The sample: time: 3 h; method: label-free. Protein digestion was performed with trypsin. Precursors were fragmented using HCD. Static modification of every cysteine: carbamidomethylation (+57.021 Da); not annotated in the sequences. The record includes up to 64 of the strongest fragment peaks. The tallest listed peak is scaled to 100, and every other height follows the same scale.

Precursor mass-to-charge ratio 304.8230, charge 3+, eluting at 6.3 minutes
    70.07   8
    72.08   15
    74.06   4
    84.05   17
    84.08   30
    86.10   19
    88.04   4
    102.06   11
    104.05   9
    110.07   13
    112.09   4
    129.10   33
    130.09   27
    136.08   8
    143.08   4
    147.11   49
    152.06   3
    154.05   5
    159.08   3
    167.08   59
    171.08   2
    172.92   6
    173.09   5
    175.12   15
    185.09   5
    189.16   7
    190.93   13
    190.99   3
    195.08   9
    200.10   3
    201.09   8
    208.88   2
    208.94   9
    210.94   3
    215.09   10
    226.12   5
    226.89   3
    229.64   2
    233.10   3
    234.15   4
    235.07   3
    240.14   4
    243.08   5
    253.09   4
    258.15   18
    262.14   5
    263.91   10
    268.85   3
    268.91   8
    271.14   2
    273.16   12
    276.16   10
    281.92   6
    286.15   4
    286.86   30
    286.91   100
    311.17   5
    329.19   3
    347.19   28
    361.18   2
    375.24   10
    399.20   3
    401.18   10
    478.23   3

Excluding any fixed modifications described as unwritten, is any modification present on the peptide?
No modifications to list.

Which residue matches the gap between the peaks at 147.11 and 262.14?
The residue matching the gap of 115.03 is aspartate (D), residue mass 115.03.

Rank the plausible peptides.
REDIHDK
Certainty: 95%

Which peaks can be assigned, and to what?
74.06 (y1^2) | 84.05 (immonium E-H2O) | 84.08 (immonium K-NH3) | 86.10 (immonium L/I) | 88.04 (immonium D) | 102.06 (immonium E) | 110.07 (immonium H) | 112.09 (immonium R-NH3) | 129.10 (y1-H2O) | 130.09 (y1-NH3) | 147.11 (y1) | 200.10 (y3^2) | 262.14 (y2) | 286.15 (b2) | 399.20 (y3) | 401.18 (b3)

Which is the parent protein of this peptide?
Epithelial membrane protein 2 (EMP2, P54851), residues 120 to 126.

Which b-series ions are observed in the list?
b2 and b3.

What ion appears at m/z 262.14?
The ion at m/z 262.14 is y2, corresponding to the last 2 residues (DK), charge 1+.